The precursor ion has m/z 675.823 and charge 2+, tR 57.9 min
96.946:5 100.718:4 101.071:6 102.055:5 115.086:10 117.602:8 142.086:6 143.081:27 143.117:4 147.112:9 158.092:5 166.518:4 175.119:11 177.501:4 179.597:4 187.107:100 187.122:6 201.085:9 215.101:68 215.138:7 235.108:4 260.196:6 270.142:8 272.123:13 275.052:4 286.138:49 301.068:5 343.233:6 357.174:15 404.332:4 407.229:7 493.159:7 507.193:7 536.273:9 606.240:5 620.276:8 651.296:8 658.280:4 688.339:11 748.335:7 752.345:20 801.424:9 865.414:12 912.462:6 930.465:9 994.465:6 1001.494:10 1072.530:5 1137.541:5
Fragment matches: 147.112 y(1), 260.196 y(2), 407.229 y(3), 536.273 y(4), 651.296 y(5), 752.345 y(6), 994.465 y(8), 215.101 b(2), 286.138 b(3), 357.174 b(4), 343.233 y(3)-CH4SO, 187.107 a(2), 115.086 AA-CO internal, 143.081 AA internal, 201.085 AE internal, 215.138 LT internal, 272.123 AAE internal, 493.159 TDEM[Oxidation] internal, 102.055 immonium E
Matches: {"DVAAELTDEM[Oxidation]IK": "99%"}
Modifications: oxidation on M10
Chemical formula: C56H95N13O23S
Matched intensity: 67%
Backbone bonds with an ion: 9 of 11
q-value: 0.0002
From protein: Lipoprotein (NITMOv2_2289, A0A0K2GCM1)
Location: 183-194
Neutral mass: 1349.631 Da

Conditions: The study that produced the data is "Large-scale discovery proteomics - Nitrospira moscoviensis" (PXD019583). The sample was obtained from Nitrospira moscoviensis. The sample: run type: fraction series; strain: M-1; genome: NZ_CP011801.1; material: cells; medium: NOB mineral salts medium with nitrite; setting: membrane bioreactor, steady state; extract: soluble protein fraction, high pH reversed-phase fractionated; fraction: high pH fraction 2. The peptides result from digestion with trypsin. Note that the instrument was Q Exactive.